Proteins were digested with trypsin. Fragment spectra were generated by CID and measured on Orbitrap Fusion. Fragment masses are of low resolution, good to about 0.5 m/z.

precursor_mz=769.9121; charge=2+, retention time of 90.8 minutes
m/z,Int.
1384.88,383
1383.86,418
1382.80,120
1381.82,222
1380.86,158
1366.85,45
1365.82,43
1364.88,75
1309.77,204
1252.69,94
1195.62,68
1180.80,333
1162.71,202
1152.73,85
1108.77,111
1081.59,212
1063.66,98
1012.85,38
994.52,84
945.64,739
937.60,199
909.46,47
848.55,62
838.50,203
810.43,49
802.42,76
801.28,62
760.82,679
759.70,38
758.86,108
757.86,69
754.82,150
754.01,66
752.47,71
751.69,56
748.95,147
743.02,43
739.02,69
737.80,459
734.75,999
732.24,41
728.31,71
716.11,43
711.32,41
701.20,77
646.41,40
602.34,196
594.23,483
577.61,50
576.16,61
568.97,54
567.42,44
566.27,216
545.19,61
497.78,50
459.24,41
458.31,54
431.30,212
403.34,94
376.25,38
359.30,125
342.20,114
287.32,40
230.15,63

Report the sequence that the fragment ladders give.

The 2+ precursor at m/z 769.9121 corresponds to a neutral mass of 1537.810 Da.

y ions read from the C-terminal end; the starting point is water plus a proton (19.018):
y(n) 359.30: +340.28 = a gap of unknown composition
y(n) 458.31: +99.01 = V
y(n) 602.34: +144.03 = tentatively G + S, order unknown
y(n) 848.55: +246.21 = tentatively D + M, or F + V, or M(+15.99) + V, order unknown
y(n) 945.64: +97.09 = P
y(n) 1108.77: +163.13 = Y
y(n) 1195.62: +86.85 = S
y(n) 1252.69: +57.07 = G
From the last y ion to the whole peptide (MH+): 286.13 = G with the terminal +229.16

b series, N-terminal residue first, counted from a proton (1.007):
b1 287.32: +286.31 = G with the terminal +229.16
b3 431.30: +143.98 = tentatively G + S, order unknown
b4 594.23: +162.93 = Y
b6 838.50: +244.27 = tentatively D + E, or F + P, or L/I + M, or M(+15.99) + P, order unknown
b7 937.60: +99.10 = V
b8 994.52: +56.92 = G
b9 1081.59: +87.07 = S
b10 1180.80: +99.21 = V
b12 1364.88: +184.08 = tentatively A + L/I, or P + S, order unknown
Taking water and the last b ion from MH+ leaves 155.93 = R

Joining the ladders at b 838.50 and y 848.55: 147.23 = F

Sequence with mass gaps: [+229.1629]-GGSYPFVGSV(184.08 Da)R.

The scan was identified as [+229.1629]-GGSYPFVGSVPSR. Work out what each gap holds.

PS accounts for the 184.08 gap (calc. 184.085).
Its calculated mass is 1537.809 Da, and the precursor gives 1537.810.

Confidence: 0.99
Interpreted peaks: 359.30 (y(3)), 458.31 (y(4)), 602.34 (y(6)), 848.55 (y(8)), 945.64 (y(9)), 1108.77 (y(10)), 1195.62 (y(11)), 1252.69 (y(12)), 287.32 (b(1)), 431.30 (b(3)), 594.23 (b(4)), 838.50 (b(6)), 937.60 (b(7)), 994.52 (b(8)), 1081.59 (b(9)), 1180.80 (b(10)), 1364.88 (b(12)), 342.20 (y(3)-NH3), 1063.66 (b(9)-H2O), 1162.71 (b(10)-H2O), 403.34 (a(3)), 566.27 (a(4)), 810.43 (a(6)), 1152.73 (a(10)), 760.82 (p-H2O^2), 1365.82 (b(12) isotope)